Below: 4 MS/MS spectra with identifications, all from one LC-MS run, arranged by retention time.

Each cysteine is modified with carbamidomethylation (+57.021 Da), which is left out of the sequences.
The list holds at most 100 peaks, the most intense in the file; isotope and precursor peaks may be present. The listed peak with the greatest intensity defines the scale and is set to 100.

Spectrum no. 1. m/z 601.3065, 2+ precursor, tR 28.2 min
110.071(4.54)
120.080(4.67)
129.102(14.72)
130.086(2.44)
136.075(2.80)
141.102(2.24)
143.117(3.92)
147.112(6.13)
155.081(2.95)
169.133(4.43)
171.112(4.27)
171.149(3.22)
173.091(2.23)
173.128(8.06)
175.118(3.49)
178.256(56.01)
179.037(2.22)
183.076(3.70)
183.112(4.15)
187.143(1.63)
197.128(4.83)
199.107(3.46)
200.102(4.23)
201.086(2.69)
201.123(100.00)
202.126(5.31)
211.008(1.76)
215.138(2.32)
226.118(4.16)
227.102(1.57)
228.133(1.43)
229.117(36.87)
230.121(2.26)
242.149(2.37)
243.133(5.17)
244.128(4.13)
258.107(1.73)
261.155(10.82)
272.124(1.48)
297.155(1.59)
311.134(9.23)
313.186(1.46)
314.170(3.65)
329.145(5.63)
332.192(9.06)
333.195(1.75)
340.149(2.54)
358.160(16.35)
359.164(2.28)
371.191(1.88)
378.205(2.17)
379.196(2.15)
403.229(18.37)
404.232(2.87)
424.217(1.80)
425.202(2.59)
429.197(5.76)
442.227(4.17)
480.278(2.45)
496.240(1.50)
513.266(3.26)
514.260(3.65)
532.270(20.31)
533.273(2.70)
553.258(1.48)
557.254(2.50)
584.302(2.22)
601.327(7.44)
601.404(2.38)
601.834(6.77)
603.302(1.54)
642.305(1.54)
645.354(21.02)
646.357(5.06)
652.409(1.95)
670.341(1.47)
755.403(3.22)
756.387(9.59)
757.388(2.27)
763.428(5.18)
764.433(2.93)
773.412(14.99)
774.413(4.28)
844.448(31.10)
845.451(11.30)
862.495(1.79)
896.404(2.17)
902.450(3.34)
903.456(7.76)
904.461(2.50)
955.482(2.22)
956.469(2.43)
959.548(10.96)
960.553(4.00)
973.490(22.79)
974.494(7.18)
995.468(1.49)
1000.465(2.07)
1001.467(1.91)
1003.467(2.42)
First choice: DLEAQIEAANK (99%)
Protein match: Myosin-10 (MYH10, P35580) | Protein positions: 1628-1638 | Neutral mass: 1200.598 Da
Ions assigned: 147.112 is y1 | 261.155 is y2 | 332.192 is y3 | 403.229 is y4 | 532.270 is y5 | 645.354 is y6 | 773.412 is y7 | 844.448 is y8 | 973.490 is y9 | 229.117 is b2 | 358.160 is b3 | 429.197 is b4 | 557.254 is b5 | 670.341 is b6 | 129.102 is y1-18 | 130.086 is y1-17 | 244.128 is y2-17 | 514.260 is y5-18 | 755.403 is y7-18 | 756.387 is y7-17 | 378.205 is y7-18(2+) | 955.482 is y9-18 | 956.469 is y9-17 | 340.149 is b3-18 | 201.123 is a2 | 173.091 is int EA-28 | 183.076 is int EA-18 | 200.102 is int AQ | 201.086 is int EA | 215.138 is int LE-28 | 242.149 is int QI | 243.133 is int LE | 272.124 is int EAA | 311.134 is int EAQ-18 | 313.186 is int AQI | 314.170 is int LEA | 329.145 is int EAQ | 371.191 is int QIE | 442.227 is int LEAQ | 202.126 is a2 iso1 | 230.121 is b2 iso1 | 333.195 is y3 iso1 | 359.164 is b3 iso1 | 404.232 is y4 iso1 | 533.273 is y5 iso1 | 646.357 is y6 iso1 | 757.388 is y7-17 iso1 | 774.413 is y7 iso1 | 845.451 is y8 iso1 | 974.494 is y9 iso1

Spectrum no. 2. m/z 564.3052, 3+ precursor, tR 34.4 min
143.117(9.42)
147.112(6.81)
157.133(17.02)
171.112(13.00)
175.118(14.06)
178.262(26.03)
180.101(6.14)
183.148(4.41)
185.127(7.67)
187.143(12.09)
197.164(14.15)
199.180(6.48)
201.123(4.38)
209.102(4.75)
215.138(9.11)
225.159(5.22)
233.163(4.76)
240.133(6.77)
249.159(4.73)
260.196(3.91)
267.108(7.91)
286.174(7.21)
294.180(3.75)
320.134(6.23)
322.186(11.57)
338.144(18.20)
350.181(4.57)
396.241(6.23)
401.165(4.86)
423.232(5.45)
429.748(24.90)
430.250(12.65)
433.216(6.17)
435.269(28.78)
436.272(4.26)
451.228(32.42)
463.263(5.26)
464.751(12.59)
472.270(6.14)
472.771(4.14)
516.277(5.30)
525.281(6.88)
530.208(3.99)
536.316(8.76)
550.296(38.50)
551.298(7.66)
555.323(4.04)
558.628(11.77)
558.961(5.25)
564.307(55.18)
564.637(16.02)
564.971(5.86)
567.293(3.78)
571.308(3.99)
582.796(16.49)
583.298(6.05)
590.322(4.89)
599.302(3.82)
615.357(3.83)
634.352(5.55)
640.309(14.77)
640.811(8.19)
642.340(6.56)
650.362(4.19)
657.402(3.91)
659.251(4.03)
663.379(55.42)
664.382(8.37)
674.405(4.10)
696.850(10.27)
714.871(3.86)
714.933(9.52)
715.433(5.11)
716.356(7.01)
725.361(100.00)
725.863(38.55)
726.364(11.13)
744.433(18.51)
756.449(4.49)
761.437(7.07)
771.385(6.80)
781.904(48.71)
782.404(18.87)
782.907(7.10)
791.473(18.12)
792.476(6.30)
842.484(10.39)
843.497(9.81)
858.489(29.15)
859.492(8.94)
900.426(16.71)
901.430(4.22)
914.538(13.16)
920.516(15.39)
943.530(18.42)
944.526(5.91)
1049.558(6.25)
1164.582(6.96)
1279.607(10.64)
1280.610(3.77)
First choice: KIGLDDEEKLDLFR (99%)
Protein match: Unconventional myosin-VI (MYO6, Q9UM54) | Protein positions: 326-339 | Neutral mass: 1689.894 Da
Ions assigned: 175.118 is y1 | 322.186 is y2 | 435.269 is y3 | 550.296 is y4 | 663.379 is y5 | 791.473 is y6 | 396.241 is y6(2+) | 920.516 is y7 | 1049.558 is y8 | 525.281 is y8(2+) | 1164.582 is y9 | 582.796 is y9(2+) | 1279.607 is y10 | 640.309 is y10(2+) | 696.850 is y11(2+) | 725.361 is y12(2+) | 781.904 is y13(2+) | 642.340 is b6 | 771.385 is b7 | 900.426 is b8 | 571.308 is b10(2+) | 516.277 is y8-18(2+) | 716.356 is y12-18(2+) | 225.159 is b2-17 | 558.628 is precursor-17(3+) | 143.117 is int IG-28 | 171.112 is int IG | 401.165 is int GLDD | 436.272 is y3 iso1 | 551.298 is y4 iso1 | 558.961 is precursor-17(3+) iso1 | 583.298 is y9(2+) iso1 | 640.811 is y10(2+) iso1 | 664.382 is y5 iso1 | 725.863 is y12(2+) iso1 | 726.364 is y12(2+) iso2 | 782.404 is y13(2+) iso1 | 782.907 is y13(2+) iso2 | 792.476 is y6 iso1 | 901.430 is b8 iso1 | 1280.610 is y10 iso1

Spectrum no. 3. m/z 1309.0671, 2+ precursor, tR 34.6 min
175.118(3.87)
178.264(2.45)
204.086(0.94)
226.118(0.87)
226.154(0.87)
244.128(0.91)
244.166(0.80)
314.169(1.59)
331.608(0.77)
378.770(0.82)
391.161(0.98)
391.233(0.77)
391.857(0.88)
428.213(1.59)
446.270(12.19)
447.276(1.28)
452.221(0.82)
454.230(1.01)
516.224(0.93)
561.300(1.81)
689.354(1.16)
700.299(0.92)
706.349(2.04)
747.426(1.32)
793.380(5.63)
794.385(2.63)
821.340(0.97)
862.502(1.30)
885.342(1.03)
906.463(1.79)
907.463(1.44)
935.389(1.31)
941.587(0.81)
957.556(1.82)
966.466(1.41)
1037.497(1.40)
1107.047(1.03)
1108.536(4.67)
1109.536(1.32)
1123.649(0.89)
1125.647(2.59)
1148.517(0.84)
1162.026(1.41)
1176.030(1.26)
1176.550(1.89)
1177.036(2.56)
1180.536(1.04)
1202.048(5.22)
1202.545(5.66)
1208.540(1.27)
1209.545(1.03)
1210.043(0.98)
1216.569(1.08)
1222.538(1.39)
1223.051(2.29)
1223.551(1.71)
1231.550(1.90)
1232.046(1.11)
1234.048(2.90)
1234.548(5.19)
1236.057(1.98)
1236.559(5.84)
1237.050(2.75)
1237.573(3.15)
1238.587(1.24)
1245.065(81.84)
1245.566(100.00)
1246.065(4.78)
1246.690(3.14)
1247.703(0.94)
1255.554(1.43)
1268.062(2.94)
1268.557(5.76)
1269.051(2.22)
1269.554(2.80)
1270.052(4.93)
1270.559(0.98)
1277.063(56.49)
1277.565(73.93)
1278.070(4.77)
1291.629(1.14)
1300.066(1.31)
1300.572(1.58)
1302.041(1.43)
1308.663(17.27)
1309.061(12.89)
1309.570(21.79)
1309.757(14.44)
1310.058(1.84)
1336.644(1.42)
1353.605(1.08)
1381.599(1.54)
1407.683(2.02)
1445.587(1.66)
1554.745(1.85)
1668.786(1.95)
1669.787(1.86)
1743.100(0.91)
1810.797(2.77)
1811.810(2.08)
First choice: (-17.03)-QM(+15.99)REM(+15.99)EENFAVEAANYQDTIGR (90%)
Protein match: Vimentin (VIM, P08670) | Protein positions: 343-364 | Neutral mass: 2616.120 Da
Ions assigned: 175.118 is y1 | 446.270 is y4 | 561.300 is y5 | 689.354 is y6 | 966.466 is y8 | 1037.497 is y9 | 1108.536 is y10 | 1336.644 is y12 | 1407.683 is y13 | 1554.745 is y14 | 1668.786 is y15 | 885.342 is b7-64 | 1445.587 is b12-64 | 1277.063 is precursor-64(2+) | 1300.066 is precursor-18(2+) | 1309.061 is precursor(2+) | 447.276 is y4 iso1 | 1109.536 is y10 iso1 | 1277.565 is precursor-64(2+) iso1 | 1278.070 is precursor-64(2+) iso2 | 1300.572 is precursor-18(2+) iso1 | 1309.570 is precursor(2+) iso1 | 1669.787 is y15 iso1

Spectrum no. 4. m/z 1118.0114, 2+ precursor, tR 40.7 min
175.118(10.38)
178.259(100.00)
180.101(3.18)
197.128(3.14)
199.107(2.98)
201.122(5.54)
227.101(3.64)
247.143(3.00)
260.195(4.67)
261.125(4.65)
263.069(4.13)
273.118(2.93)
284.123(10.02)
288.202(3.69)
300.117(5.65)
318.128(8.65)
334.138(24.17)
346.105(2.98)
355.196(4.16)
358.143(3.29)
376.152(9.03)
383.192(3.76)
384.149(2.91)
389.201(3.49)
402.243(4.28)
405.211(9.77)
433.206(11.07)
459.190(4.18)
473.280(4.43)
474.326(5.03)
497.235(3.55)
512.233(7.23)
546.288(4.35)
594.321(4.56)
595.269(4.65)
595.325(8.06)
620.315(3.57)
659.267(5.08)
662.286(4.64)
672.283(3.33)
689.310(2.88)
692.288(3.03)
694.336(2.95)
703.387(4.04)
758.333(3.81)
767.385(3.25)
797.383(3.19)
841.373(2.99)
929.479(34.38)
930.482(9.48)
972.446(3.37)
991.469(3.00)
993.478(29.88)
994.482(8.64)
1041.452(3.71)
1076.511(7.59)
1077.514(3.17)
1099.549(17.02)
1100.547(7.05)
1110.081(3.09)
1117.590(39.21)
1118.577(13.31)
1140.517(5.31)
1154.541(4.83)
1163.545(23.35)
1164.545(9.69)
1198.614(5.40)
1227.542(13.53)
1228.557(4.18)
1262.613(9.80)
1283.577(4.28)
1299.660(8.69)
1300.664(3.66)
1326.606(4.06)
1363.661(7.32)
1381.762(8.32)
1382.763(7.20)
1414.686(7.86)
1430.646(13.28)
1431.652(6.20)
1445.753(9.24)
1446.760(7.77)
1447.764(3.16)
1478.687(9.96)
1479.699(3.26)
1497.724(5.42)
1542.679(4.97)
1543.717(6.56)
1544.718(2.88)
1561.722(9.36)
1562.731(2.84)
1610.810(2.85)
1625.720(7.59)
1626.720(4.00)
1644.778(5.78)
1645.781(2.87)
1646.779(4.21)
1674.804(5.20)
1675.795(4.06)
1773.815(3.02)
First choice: SDMKETIFELEDEVEQHR (90%)
Protein match: Cytospin-A (SPECC1L, Q69YQ0) | Protein positions: 684-701 | Neutral mass: 2234.008 Da
Ions assigned: 175.118 is y1 | 797.383 is y6 | 1041.452 is y8 | 1154.541 is y9 | 1283.577 is y10 | 1430.646 is y11 | 1543.717 is y12 | 1644.778 is y13 | 1773.815 is y14 | 692.288 is b6 | 1431.652 is y11 iso1 | 1544.718 is y12 iso1 | 1645.781 is y13 iso1 | 1646.779 is y13 iso2

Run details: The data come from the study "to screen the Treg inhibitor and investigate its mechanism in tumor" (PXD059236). Species: Homo sapiens. Recorded for this sample: strain: HEK293T expressing RUNX1-Clu-Myc; genotype: overexpression of RUNX1-Clu-Myc; treatment: MG132 then Lanatoside C; dose: MG132 5 µM; time: MG132 1 h, then Lanatoside C 6 h. Protease: trypsin. Fragmentation by HCD; spectra measured on Orbitrap Fusion Lumos.